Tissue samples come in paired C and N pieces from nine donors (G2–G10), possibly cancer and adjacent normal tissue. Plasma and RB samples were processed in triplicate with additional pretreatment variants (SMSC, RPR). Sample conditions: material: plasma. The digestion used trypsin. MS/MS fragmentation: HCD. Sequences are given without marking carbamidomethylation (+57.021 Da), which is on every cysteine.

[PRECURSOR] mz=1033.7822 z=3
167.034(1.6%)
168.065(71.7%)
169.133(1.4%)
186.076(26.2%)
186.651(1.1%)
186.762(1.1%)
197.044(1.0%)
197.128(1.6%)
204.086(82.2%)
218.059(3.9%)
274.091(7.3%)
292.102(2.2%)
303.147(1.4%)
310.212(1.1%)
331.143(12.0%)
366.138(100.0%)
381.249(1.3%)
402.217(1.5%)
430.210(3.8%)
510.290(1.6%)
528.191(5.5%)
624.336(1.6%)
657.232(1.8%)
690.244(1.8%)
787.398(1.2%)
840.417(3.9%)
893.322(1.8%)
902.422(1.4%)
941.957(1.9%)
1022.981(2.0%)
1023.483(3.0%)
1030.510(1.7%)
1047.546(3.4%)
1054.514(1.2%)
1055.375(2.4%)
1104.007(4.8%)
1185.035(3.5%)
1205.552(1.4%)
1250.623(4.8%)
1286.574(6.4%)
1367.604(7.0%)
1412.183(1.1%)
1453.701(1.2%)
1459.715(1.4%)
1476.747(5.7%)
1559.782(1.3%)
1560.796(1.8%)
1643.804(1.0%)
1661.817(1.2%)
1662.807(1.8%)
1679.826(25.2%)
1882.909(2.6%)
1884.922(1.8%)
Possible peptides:
- CGLVPVLAENYNK, glycosylated (about 1623 Da of glycan, composition uncertain)	very likely, 90%
Assignments: 1047.546 -> y9 | 218.059 -> b2 | 331.143 -> b3 | 430.210 -> b4 | 1030.510 -> y9-NH3 | 303.147 -> a3 | 402.217 -> a4 | 168.065 -> HexNAc-2H2O oxonium | 186.076 -> HexNAc-H2O oxonium | 204.086 -> HexNAc oxonium | 366.138 -> HexHexNAc oxonium | 528.191 -> Hex2HexNAc oxonium | 840.417 -> Y1 2+ | 941.957 -> Y2 2+ | 1022.981 -> Y3 2+ | 1104.007 -> Y4 2+ | 1185.035 -> Y5 2+ | 1476.747 -> Y0 | 1679.826 -> Y1 | 1882.909 -> Y2 | 169.133 -> int. VP-CO | 197.128 -> int. VP | 310.212 -> int. LVP | 381.249 -> int. PVLA | 510.290 -> int. PVLAE | 624.336 -> int. PVLAEN | 1023.483 -> Y3 2+ M+1